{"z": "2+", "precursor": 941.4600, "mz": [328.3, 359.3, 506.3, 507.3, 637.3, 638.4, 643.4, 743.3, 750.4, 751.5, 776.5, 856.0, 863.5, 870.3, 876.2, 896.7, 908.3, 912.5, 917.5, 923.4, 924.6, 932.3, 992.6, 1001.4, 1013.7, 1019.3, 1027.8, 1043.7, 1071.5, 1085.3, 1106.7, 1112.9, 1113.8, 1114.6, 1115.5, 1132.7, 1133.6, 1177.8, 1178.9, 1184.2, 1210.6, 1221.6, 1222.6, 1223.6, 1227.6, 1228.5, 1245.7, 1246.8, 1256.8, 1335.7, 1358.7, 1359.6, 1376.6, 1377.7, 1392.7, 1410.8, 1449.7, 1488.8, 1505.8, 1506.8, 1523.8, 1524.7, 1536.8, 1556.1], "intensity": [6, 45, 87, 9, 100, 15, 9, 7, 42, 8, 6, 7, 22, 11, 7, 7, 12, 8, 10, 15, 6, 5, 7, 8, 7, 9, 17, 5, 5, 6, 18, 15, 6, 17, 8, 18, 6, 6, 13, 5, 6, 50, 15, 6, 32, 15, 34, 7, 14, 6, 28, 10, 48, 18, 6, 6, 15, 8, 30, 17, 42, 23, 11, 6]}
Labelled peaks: 328.3 = b3-H2O, 359.3 = y3, 506.3 = y4, 507.3 = y4+i, 637.3 = y5, 638.4 = y5+i, 643.4 = b6-H2O, 750.4 = y6, 751.5 = y6+i, 776.5 = b7, 863.5 = y7, 876.2 = y15^2, 992.6 = y8, 1001.4 = b9-H2O, 1019.3 = b9, 1106.7 = y9, 1114.6 = b10-H2O, 1132.7 = b10, 1133.6 = b10+i, 1221.6 = y10, 1222.6 = y10+i, 1227.6 = b11-H2O, 1228.5 = b11-H2O+i, 1245.7 = b11, 1246.8 = b11+i, 1358.7 = b12-H2O, 1376.6 = b12, 1377.7 = b12+i, 1449.7 = y12, 1505.8 = b13-H2O, 1523.8 = b13, 1524.7 = b13+i, 1536.8 = y13
Suggested sequence: MTISDIDNELIMFPSR
P(correct): 0.99
Modifications: none
Calculated mass: 1880.9012 Da
Precursor mass error: +2.2 ppm
Matched intensity: 75%
Bonds covered: 11 of 15
Precursor neutral mass: 1880.905 Da
Residues the ladder does not order: T2-I3, D5-I6, P14-R16

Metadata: Organisms in this study: Bathymodiolus thermophilus and Bathymodiolus azoricus. Experimental condition: material: gill tissue. Protease: trypsin. The fragment scans are low resolution (about ±0.5 m/z).